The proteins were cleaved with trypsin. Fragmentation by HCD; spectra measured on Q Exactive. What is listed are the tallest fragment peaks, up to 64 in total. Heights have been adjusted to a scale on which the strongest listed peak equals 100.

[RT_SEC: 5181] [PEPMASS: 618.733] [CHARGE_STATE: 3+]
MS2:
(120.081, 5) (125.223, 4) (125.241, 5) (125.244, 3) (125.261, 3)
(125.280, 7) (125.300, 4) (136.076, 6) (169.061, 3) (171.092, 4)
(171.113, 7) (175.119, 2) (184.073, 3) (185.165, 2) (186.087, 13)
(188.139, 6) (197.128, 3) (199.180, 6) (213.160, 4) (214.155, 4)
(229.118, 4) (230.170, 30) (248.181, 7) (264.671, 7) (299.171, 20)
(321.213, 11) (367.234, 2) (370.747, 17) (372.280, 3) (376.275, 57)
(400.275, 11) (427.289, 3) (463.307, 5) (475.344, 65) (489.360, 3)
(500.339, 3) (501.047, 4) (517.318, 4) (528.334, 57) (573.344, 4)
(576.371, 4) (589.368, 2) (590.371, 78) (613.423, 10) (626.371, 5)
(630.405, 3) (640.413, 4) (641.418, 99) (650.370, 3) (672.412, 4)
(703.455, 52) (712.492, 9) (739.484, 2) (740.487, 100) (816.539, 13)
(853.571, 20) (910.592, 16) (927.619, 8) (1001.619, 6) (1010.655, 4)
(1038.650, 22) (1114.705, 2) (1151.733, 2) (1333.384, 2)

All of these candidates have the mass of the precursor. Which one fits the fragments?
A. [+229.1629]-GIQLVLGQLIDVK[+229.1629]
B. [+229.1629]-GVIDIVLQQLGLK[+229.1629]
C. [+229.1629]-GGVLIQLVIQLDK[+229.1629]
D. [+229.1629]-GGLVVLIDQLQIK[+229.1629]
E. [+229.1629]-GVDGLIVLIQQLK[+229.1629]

Answer: A
Count of matched b and y ions: 15 for A, 2 for B, 2 for C, 2 for D and 2 for E.

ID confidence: near certain
Fragment ions:
171.113  LG internal
185.165  LV-CO internal
186.087  GQ internal
213.160  LV internal
229.118  ID internal
230.170  cleaved tag
299.171  LGQ internal
372.280  a2
376.275  y1
400.275  b2
475.344  y2
500.339  a3
528.334  b3
573.344  y3-NH3
590.371  y3
613.423  a4
641.418  b4
703.455  y4
712.492  a5
740.487  b5
816.539  y5
853.571  b6
910.592  b7
1001.619  y7
1010.655  a8
1038.650  b8
1114.705  y8
1151.733  b9